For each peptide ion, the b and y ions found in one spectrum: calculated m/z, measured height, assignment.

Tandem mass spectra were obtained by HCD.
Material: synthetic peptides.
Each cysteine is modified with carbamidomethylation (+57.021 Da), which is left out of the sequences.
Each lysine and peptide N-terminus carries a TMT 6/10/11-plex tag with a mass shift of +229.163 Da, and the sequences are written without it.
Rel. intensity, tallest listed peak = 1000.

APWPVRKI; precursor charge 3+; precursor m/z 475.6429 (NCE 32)
562.861 : 1000 y7^2+
584.339 : 1000 b3
301.207 : 750 b1
489.360 : 375 y2
398.260 : 125 b2
421.295 : 125 y5^2+
468.784 : 125 b6^2+

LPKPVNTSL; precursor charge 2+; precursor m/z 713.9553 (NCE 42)
343.254 : 1000 b1
554.368 : 170 b6^2+
1084.656 : 160 y8
497.347 : 100 b5^2+
630.346 : 90 y6
219.134 : 80 y2
440.307 : 50 b2
604.892 : 40 b7^2+
797.565 : 40 b3
132.102 : 30 y1
447.812 : 30 b4^2+
987.604 : 30 y7
434.225 : 20 y4
648.408 : 20 b8^2+
320.182 : 10 y3

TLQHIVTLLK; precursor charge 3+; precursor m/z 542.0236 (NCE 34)
355.213 : 1000 b4^2+
572.361 : 440 b3
411.755 : 400 b5^2+
703.492 : 390 y4
802.560 : 350 y5
489.360 : 290 y2
709.419 : 260 b4
376.276 : 210 y1
461.290 : 160 b6^2+
602.444 : 150 y3
511.813 : 80 b7^2+
444.302 : 40 b2
915.644 : 30 y6
568.355 : 20 b8^2+
822.503 : 20 b5

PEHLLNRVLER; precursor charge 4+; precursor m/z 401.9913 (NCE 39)
456.266 : 1000 b2
450.275 : 620 y7^2+
506.817 : 530 y8^2+
175.119 : 440 y1
297.166 : 250 b3^2+
593.324 : 200 b3
417.246 : 170 y3
393.733 : 140 y6^2+
516.314 : 120 y4
304.162 : 80 y2
575.346 : 80 y9^2+
353.708 : 50 b4^2+
383.900 : 50 y9^3+
336.711 : 30 y5^2+
363.884 : 30 b7^3+
639.867 : 30 y10^2+
327.223 : 20 b1
410.250 : 10 b5^2+
467.271 : 10 b6^2+

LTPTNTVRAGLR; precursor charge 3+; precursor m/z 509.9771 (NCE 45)
444.302 : 1000 b2
175.119 : 810 y1
343.254 : 520 b1
416.262 : 310 y4
542.815 : 210 y10^2+
756.445 : 200 b5
642.402 : 150 b4
345.224 : 110 y3
593.339 : 70 y11^2+
1084.622 : 50 y10
336.219 : 40 y6^2+
288.203 : 30 y2
386.743 : 30 y7^2+
443.764 : 30 y8^2+
556.835 : 30 b8^2+
857.493 : 30 b6
987.569 : 30 y9
494.288 : 20 y9^2+
620.864 : 20 b10^2+
886.522 : 20 y8
286.685 : 10 y5^2+

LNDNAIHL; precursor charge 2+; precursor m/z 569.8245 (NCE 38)
757.404 : 1000 b5
269.161 : 710 y2
686.367 : 500 b4
870.488 : 410 b6
572.324 : 260 b3
457.297 : 80 b2
504.277 : 40 b7^2+
382.245 : 20 y3

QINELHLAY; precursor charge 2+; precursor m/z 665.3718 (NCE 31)
482.774 : 1000 b6^2+
827.482 : 940 b5
714.398 : 440 b4
539.316 : 250 b7^2+
574.835 : 160 b8^2+
585.356 : 60 b3
964.541 : 60 b6
471.313 : 40 b2
503.261 : 40 y4
358.229 : 30 b1
182.081 : 20 y1
253.118 : 20 y2
616.345 : 10 y5

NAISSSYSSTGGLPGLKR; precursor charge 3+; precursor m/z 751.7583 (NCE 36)
799.535 : 1000 y5
415.250 : 549 b2
789.430 : 549 b6
863.470 : 521 y15^2+
528.334 : 493 b3
400.271 : 366 y5^2+
1026.662 : 366 y8
344.213 : 352 b1
1039.526 : 352 b8
615.366 : 282 b4
175.119 : 268 y1
1301.774 : 268 y11
1341.648 : 268 b12
920.012 : 253 y16^2+
955.531 : 253 y17^2+
1214.742 : 253 y10
702.398 : 225 b5
1040.078 : 197 b17^2+
776.438 : 169 y13^2+
819.954 : 155 y14^2+
1725.933 : 155 y15
651.391 : 141 y11^2+
513.835 : 127 y8^2+
607.875 : 127 y10^2+
732.922 : 113 y12^2+
969.641 : 113 y7
1454.732 : 113 b13
564.359 : 99 y9^2+
1464.837 : 99 y12
485.324 : 85 y7^2+
1126.558 : 70 b9
1551.869 : 70 y13
456.813 : 56 y6^2+
532.377 : 56 y2
912.619 : 56 y6
1227.605 : 56 b10
1638.901 : 56 y14

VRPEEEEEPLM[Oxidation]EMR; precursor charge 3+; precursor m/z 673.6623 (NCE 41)
614.306 : 1000 b8^2+
662.833 : 840 b9^2+
175.119 : 560 y1
549.785 : 550 b7^2+
485.264 : 330 b6^2+
719.375 : 260 b10^2+
1227.605 : 260 b8
356.221 : 170 b4^2+
329.239 : 160 b1
1098.563 : 160 b7
420.742 : 140 b5^2+
857.414 : 130 b12^2+
969.520 : 100 b6
485.340 : 80 b2
243.174 : 70 b2^2+
1437.742 : 40 b10
792.374 : 30 y6
291.700 : 20 b3^2+
582.237 : 20 y4